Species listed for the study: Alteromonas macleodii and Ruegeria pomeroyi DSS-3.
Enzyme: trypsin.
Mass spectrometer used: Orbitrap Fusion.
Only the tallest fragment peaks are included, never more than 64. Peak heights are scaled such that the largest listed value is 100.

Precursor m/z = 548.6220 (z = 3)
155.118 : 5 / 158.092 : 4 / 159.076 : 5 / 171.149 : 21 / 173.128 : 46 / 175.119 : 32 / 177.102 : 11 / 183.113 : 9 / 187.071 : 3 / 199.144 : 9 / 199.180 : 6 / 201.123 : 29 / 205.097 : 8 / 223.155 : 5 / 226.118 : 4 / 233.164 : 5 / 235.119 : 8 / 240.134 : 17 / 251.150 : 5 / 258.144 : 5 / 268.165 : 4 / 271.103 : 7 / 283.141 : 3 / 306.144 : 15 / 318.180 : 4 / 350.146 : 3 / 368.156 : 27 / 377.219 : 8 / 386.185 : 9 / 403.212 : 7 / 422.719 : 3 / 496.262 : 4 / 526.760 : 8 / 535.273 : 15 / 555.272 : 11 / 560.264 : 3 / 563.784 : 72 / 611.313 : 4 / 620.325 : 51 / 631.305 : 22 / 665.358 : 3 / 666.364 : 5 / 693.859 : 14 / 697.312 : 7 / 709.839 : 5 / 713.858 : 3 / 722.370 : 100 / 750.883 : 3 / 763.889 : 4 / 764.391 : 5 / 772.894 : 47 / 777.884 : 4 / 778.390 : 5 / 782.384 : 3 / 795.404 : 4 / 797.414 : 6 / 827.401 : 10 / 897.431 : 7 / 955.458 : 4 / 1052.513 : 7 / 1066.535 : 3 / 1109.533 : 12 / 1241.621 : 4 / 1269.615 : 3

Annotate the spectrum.
175.12	y1 +R
403.21	y3 +PM
631.31	y5 +PM
422.72	y7^2 +GR
535.27	y9^2 +PQ
563.78	y10^2 +G
620.33	y11^2 +L
693.86	y12^2 +F
722.37	y13^2 +G
772.89	y14^2 +T
201.12	b2 +VT
258.14	b3 +G
158.09	y1-NH3
386.19	y3-NH3
827.40	y7-NH3
955.46	y8-NH3
1052.51	y9-NH3
526.76	y9-NH3^2
1109.53	y10-NH3
555.27	y10-NH3^2
713.86	y13-NH3^2
763.89	y14-H2O^2
183.11	b2-H2O
240.13	b3-H2O
173.13	a2
159.08	TG internal
177.10	GF-CO internal
205.10	GF internal
226.12	PQ internal
268.17	LGP internal
283.14	GPQ internal
306.14	TGF internal
318.18	GFL internal
764.39	y14-H2O^2 13C

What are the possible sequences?
VTGFLGPQGRPMPMR (prob. 0.99)

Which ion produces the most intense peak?
At m/z 722.370 the ion is y13^2, which denotes the last 13 residues (GFLGPQGRPMPMR), charge 2+.

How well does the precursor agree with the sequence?
Theory gives m/z 548.6218; the error is then +0.4 ppm.

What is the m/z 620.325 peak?
m/z 620.325 corresponds to y11^2, i.e. the last 11 residues (LGPQGRPMPMR), charge 2+.